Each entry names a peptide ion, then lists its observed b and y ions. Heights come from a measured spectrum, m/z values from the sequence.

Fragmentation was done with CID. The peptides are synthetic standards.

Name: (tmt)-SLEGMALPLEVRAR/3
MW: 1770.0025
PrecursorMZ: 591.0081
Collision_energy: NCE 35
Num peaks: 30
175.119 4 y1
246.156 4 y2
251.166 24 y4^2+
315.688 2 y5^2+
317.202 4 b1
372.230 2 y6^2+
402.257 4 y3
420.756 74 y7^2+
430.286 5 b2
477.298 16 y8^2+
501.326 12 y4
512.817 7 y9^2+
559.329 18 b3
578.337 7 y10^2+
606.848 31 y11^2+
616.350 33 b4
630.368 10 y5
671.369 7 y12^2+
727.911 10 y13^2+
743.452 10 y6
747.391 42 b5
763.434 30 b12^2+
798.953 26 b13^2+
818.428 100 b6
840.505 71 y7
931.512 47 b7
953.589 3 y8
1024.626 2 y9
1141.649 1 b9
1270.691 6 b10

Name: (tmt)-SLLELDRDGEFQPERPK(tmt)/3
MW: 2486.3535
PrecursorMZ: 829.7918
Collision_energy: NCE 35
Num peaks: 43
315.218 4 y3^2+
317.202 3 b1
376.276 4 y1
428.266 4 y5^2+
430.286 5 b2
473.328 14 y2
492.295 2 y6^2+
528.816 4 b7^2+
543.370 7 b3
565.830 19 y7^2+
586.330 25 b8^2+
614.840 1 b9^2+
629.430 9 y3
630.351 3 y8^2+
658.862 57 y9^2+
672.413 16 b4
679.362 10 b10^2+
716.375 10 y10^2+
752.896 6 b11^2+
758.472 2 y4
785.497 18 b5
794.426 100 y11^2+
816.925 8 b12^2+
851.939 1 y12^2+
855.525 12 y5
865.452 2 b13^2+
900.524 47 b6
908.481 15 y13^2+
929.973 9 b14^2+
973.003 4 y14^2+
983.584 2 y6
1008.023 9 b15^2+
1029.545 4 y15^2+
1056.625 6 b7
1086.087 3 y16^2+
1130.652 9 y7
1171.652 17 b8
1316.716 12 y9
1357.716 6 b10
1431.743 2 y10
1504.785 1 b11
1632.843 2 b12
1858.938 2 b14

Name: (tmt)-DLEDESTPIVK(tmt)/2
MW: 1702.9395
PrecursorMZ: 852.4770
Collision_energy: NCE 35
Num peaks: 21
345.197 19 b1
376.276 38 y1
458.281 9 b2
475.344 26 y2
559.319 4 y8^2+
587.324 26 b3
588.428 5 y3
685.481 88 y4
702.351 100 b4
786.529 18 y5
831.393 37 b5
873.561 26 y6
918.425 20 b6
1002.603 70 y7
1019.473 36 b7
1116.526 3 b8
1117.630 22 y8
1229.610 21 b9
1246.673 11 y9
1328.678 27 b10
1359.757 12 y10

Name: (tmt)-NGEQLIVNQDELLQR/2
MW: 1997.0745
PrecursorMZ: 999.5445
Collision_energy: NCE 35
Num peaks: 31
344.213 7 b1
401.235 8 b2
416.262 5 y3
451.241 1 y7^2+
508.262 1 y8^2+
529.346 15 y4
530.277 32 b3
557.796 3 y9^2+
614.338 6 y10^2+
658.388 100 y5
734.910 2 y12^2+
771.420 73 b5
773.415 16 y6
799.431 3 y13^2+
827.942 4 y14^2+
884.504 76 b6
901.474 18 y7
983.572 33 b7
1015.517 32 y8
1097.615 16 b8
1114.585 67 y9
1225.674 8 b9
1227.669 38 y10
1340.753 66 y11
1468.812 12 y12
1469.743 19 b11
1582.827 10 b12
1597.854 3 y13
1654.876 12 y14
1695.911 5 b13
1823.970 13 b14

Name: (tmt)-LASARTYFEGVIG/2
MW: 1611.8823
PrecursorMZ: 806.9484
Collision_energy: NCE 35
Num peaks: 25
343.254 5 b1
414.291 3 b2
415.258 2 b6^2+
496.790 2 b7^2+
501.323 2 b3
556.790 3 y10^2+
570.324 5 b8^2+
572.361 2 b4
621.324 10 y6
634.845 24 b9^2+
635.825 13 y12^2+
663.356 55 b10^2+
712.890 87 b11^2+
728.462 5 b5
769.432 100 b12^2+
784.388 14 y7
992.573 2 b7
1041.536 1 y9
1112.573 2 y10
1139.641 2 b8
1199.605 5 y11
1268.684 3 b9
1270.643 9 y12
1325.705 5 b10
1424.774 8 b11

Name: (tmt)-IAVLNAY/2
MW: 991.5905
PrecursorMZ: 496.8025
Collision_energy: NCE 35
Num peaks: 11
182.081 38 y1
253.118 25 y2
343.254 12 b1
367.161 17 y3
414.291 8 b2
480.245 29 y4
513.360 58 b3
579.314 8 y5
626.444 33 b4
740.487 67 b5
811.524 100 b6